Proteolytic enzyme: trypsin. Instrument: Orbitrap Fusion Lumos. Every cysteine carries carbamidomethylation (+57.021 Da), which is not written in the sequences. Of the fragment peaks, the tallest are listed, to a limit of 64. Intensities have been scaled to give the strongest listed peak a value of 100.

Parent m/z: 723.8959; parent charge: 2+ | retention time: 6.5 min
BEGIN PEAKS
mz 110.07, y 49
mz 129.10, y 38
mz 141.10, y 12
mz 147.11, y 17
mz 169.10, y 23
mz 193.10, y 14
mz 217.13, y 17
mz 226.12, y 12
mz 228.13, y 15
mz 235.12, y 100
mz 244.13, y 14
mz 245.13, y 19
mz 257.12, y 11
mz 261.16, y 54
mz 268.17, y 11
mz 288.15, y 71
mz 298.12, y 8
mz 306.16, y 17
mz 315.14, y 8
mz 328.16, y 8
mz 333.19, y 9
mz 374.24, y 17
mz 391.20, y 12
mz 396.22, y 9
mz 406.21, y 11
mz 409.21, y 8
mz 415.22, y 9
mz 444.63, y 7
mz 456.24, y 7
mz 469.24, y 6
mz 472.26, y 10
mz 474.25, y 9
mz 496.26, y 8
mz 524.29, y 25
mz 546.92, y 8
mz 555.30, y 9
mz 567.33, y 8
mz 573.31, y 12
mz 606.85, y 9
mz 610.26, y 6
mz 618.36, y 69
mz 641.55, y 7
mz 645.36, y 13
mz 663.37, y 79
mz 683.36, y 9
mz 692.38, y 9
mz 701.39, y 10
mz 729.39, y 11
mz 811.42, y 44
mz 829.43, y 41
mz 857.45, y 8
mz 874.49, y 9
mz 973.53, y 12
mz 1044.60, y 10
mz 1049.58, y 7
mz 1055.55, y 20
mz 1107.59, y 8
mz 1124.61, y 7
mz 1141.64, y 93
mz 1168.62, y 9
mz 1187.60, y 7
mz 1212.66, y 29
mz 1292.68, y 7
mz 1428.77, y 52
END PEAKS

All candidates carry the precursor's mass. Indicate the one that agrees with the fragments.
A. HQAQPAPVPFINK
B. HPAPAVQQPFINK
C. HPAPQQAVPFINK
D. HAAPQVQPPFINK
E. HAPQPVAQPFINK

B (HPAPAVQQPFINK). b and y ion matches: 6 for A, 16 for B, 12 for C, 6 for D and 9 for E.

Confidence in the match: very strong, 99%
What each peak is: 147.11 = y1; 261.16 = y2; 374.24 = y3; 618.36 = y5; 874.49 = y7; 973.53 = y8; 1044.60 = y9; 1141.64 = y10; 1212.66 = y11; 606.85 = y11++; 235.12 = b2; 306.16 = b3; 474.25 = b5; 573.31 = b6; 829.43 = b8; 415.22 = b8++; 129.10 = y1-H2O; 244.13 = y2-NH3; 729.39 = y6-NH3; 857.45 = y7-NH3; 1124.61 = y10-NH3; 1292.68 = y12-NH3; 288.15 = b3-H2O; 456.24 = b5-H2O; 555.30 = b6-H2O; 683.36 = b7-H2O; 811.42 = b8-H2O; 406.21 = b8-H2O++; 1055.55 = b10-H2O; 1168.62 = b11-H2O; 141.10 = PA-CO internal; 169.10 = PA internal; 217.13 = PF-CO internal; 226.12 = QP internal; 228.13 = VQ internal; 245.13 = PF internal; 257.12 = QQ internal; 268.17 = PAV internal; 396.22 = PAVQ internal; 472.26 = PFIN internal; 110.07 = immonium H